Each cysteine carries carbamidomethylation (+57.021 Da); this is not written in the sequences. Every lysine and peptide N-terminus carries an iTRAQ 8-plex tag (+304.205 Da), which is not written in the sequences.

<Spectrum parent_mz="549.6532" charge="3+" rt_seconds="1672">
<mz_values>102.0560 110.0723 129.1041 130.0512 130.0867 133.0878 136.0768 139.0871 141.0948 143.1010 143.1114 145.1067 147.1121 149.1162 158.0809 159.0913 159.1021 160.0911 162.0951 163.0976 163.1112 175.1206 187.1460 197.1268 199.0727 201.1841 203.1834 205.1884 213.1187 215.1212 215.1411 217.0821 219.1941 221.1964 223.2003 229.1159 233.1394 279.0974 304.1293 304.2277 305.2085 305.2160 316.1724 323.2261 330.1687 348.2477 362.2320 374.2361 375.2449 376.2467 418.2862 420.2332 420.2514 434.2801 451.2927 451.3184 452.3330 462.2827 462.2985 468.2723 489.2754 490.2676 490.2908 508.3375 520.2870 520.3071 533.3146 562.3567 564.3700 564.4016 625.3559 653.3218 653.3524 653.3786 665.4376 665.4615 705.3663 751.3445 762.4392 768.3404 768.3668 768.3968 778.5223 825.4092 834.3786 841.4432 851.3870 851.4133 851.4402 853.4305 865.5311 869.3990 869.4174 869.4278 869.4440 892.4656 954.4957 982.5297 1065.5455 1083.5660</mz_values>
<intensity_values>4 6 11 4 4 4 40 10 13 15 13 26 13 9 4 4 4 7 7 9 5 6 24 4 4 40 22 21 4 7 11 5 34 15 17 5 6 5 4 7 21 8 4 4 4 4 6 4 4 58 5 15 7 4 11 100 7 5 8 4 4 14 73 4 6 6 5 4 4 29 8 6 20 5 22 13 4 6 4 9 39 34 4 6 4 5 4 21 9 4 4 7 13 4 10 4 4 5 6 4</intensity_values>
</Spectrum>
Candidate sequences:
- ANYDTLTLK | 0.99
Modifications: only the fixed ones
Elemental formula: C60[13C]14H123N17[15N]2O22
Precursor mass error: -7.4 ppm
Matched intensity: 37%
Backbone bonds with an ion: 8 of 8
From protein: Armadillo like helical domain containing 3 (ARMH3, A0ABI7WRU7)
Neutral mass: 1645.938 Da
Ion assignments: y1 = 451.3184, y2 = 564.4016, y3 = 665.4615, y4 = 778.5223, b1 = 376.2467, b2 = 490.2908, b3 = 653.3524, b4 = 768.3968, b5 = 869.4278, b6 = 982.5297, b7 = 1083.5660, b4-17 = 751.3445, b5-18 = 851.4133, b7-18 = 1065.5455, a2 = 462.2985, a3 = 625.3559, immonium Y = 136.0768

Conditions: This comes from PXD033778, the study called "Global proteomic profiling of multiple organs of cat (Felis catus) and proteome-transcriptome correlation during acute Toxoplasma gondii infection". The analysed material came from Felis catus. Cats were orally infected with Toxoplasma gondii PRU cysts or given PBS, and six organs were harvested on day 7 post-infection. iTRAQ 8-plex proteomics compared infected and control cats in each organ. The sample: time: 7 days post-infection. Proteolytic enzyme: trypsin. Instrument of acquisition: TripleTOF 5600.